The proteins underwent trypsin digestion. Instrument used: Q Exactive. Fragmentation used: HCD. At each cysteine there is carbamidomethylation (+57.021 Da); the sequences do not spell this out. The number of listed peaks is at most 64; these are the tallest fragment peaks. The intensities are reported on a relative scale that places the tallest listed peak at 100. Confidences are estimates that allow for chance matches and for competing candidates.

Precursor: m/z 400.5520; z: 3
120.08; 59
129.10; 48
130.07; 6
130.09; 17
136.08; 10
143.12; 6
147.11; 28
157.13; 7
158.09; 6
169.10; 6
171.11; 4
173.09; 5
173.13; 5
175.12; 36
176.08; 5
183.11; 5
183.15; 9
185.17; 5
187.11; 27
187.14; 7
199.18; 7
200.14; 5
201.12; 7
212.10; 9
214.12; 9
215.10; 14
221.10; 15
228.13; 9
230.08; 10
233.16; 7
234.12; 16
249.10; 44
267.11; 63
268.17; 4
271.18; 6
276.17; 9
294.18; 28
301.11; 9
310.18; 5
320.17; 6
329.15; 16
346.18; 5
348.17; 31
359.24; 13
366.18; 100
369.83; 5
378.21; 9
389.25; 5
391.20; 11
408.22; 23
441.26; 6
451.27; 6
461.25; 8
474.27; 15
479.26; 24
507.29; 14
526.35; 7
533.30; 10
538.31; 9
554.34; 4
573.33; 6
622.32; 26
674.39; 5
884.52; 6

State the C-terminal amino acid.
K, lysine.

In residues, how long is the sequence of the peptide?
The peptide is 10 residues long.

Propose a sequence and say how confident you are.
EHVLVDVNFK (99%)

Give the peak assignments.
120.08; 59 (immonium F)
129.10; 48 (y(1)-H2O)
130.07; 6 (?)
130.09; 17 (y(1)-NH3)
136.08; 10 (?)
143.12; 6 (?)
147.11; 28 (y(1))
157.13; 7 (?)
158.09; 6 (?)
169.10; 6 (?)
171.11; 4 (?)
173.09; 5 (?)
173.13; 5 (?)
175.12; 36 (?)
176.08; 5 (?)
183.11; 5 (?)
183.15; 9 (?)
185.17; 5 (?)
187.11; 27 (VD-CO internal)
187.14; 7 (?)
199.18; 7 (?)
200.14; 5 (?)
201.12; 7 (?)
212.10; 9 (?)
214.12; 9 (VN internal)
215.10; 14 (VD internal)
221.10; 15 (?)
228.13; 9 (?)
230.08; 10 (?)
233.16; 7 (?)
234.12; 16 (?)
249.10; 44 (b(2)-H2O)
267.11; 63 (b(2))
268.17; 4 (?)
271.18; 6 (?)
276.17; 9 (y(2)-H2O)
294.18; 28 (y(2))
301.11; 9 (?)
310.18; 5 (?)
320.17; 6 (?)
329.15; 16 (DVN internal)
346.18; 5 (?)
348.17; 31 (b(3)-H2O)
359.24; 13 (?)
366.18; 100 (b(3))
369.83; 5 (?)
378.21; 9 (?)
389.25; 5 (?)
391.20; 11 (y(3)-NH3)
408.22; 23 (y(3))
441.26; 6 (?)
451.27; 6 (a(4))
461.25; 8 (b(4)-H2O)
474.27; 15 (?)
479.26; 24 (b(4))
507.29; 14 (y(4))
526.35; 7 (?)
533.30; 10 (?)
538.31; 9 (?)
554.34; 4 (?)
573.33; 6 (?)
622.32; 26 (y(5))
674.39; 5 (?)
884.52; 6 (?)

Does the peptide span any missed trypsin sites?
No site was missed.

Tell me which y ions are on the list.
y1, y2, y3, y4 and y5.

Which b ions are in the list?
b2, b3 and b4.

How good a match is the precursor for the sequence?
We calculate m/z 400.5522, so the error is -0.4 ppm.